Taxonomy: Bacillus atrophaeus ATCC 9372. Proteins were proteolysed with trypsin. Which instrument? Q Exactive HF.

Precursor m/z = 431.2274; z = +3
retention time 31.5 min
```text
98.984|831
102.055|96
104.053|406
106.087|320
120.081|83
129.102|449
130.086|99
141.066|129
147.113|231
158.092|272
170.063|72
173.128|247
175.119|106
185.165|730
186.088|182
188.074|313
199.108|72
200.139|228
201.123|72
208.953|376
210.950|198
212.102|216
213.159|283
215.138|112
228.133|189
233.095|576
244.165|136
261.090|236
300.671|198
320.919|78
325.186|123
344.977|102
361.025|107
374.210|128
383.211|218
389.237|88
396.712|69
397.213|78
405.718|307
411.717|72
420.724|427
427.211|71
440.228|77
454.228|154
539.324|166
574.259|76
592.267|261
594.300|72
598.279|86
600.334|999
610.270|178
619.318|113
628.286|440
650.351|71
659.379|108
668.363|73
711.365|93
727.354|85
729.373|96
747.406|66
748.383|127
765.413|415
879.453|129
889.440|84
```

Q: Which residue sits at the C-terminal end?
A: Lysine, K.

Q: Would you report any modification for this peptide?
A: The answer is no.

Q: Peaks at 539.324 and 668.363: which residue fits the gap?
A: Here the gap is 129.039, a match for glutamate (E) with its residue mass of 129.043.

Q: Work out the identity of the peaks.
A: 147.113 (y1 +K) | 539.324 (y4 +TYK) | 668.363 (y5 +E) | 765.413 (y6 +P) | 383.211 (y6++) | 879.453 (y7 +N) | 440.228 (y7++) | 186.088 (b2 +NA) | 129.102 (y1-H2O) | 130.086 (y1-NH3) | 650.351 (y5-H2O) | 747.406 (y6-H2O) | 748.383 (y6-NH3) | 374.210 (y6-H2O++) | 158.092 (a2) | 102.055 (imm E)

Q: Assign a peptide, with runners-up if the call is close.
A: NANLNPETYKK
Confidence: very strong

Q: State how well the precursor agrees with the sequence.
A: m/z (calc) = 431.2262; error = +2.7 ppm.

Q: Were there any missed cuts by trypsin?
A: It contains 1, located after K10.

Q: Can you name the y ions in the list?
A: y1, y4, y5, y6 and y7.

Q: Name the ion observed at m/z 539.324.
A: That peak, m/z 539.324, is y4: the last 4 residues (TYKK), charge 1+.